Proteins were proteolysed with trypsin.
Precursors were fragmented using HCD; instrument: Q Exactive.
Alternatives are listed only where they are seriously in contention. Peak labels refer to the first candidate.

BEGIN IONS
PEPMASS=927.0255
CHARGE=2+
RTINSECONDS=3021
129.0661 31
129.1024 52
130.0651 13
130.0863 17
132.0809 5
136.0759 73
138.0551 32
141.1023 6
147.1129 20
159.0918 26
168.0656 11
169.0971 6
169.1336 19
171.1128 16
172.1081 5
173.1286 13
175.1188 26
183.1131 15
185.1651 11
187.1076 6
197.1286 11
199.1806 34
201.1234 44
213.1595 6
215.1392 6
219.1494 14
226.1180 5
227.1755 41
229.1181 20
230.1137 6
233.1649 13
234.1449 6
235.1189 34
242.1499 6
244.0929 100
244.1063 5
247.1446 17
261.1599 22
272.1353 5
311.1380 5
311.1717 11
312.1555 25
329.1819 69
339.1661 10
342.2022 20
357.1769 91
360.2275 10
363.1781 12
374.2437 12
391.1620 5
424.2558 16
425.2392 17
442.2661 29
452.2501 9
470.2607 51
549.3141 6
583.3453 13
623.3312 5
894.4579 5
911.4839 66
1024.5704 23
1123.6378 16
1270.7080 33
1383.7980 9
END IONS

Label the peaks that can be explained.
{"y1": 175.12, "y4": 549.31, "y7": 911.48, "y8": 1024.57, "y9": 1123.64, "y10": 1270.71, "y11": 1383.80, "b2": 129.07, "b3": 244.09, "b4": 357.18, "b5": 470.26, "b6": 583.35, "y2-NH3": 272.14, "y7-NH3": 894.46, "b4-H2O": 339.17, "b5-H2O": 452.25, "a4": 329.18, "a5": 442.27, "internal DIL": 342.20, "internal IFV": 360.23, "internal PHQ": 363.18, "internal LIF": 374.24, "internal PHQFI": 623.33}

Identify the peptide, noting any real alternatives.
GADILIFVIPHQFINR 0.99

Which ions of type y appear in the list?
y1, y4, y7, y8, y9, y10 and y11.

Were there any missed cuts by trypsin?
None present.

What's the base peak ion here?
The signal at m/z 244.0929 is annotated b3: the first 3 residues (GAD), charge 1+.